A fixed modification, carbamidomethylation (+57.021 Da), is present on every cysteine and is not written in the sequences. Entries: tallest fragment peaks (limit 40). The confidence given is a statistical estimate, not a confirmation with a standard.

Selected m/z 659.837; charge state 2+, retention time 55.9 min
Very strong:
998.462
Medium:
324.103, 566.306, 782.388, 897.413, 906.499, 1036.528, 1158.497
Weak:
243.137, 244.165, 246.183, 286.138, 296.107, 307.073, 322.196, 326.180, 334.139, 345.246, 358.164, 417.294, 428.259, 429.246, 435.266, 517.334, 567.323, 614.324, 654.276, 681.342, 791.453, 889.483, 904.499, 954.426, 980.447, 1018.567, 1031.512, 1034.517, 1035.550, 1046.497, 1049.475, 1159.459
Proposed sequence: GDIENCLTAVVK - 90%
Modifications: only the fixed ones
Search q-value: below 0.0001
Neutral mass: 1317.659 Da
Assignments:
246.183,y2
904.499,y8
517.334,y5
286.138,b3
345.246,y3

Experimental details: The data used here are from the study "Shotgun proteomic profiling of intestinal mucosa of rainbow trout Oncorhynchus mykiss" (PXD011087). The sample analysed here came from Oncorhynchus mykiss. Recorded for this sample: material: posterior intestinal mucosa; treatment: mock exposure (sterile tryptic soya broth); time: 3 days post exposure; extract: FASP tryptic digest. The enzyme used for digestion was trypsin. Spectra from TripleTOF 5600.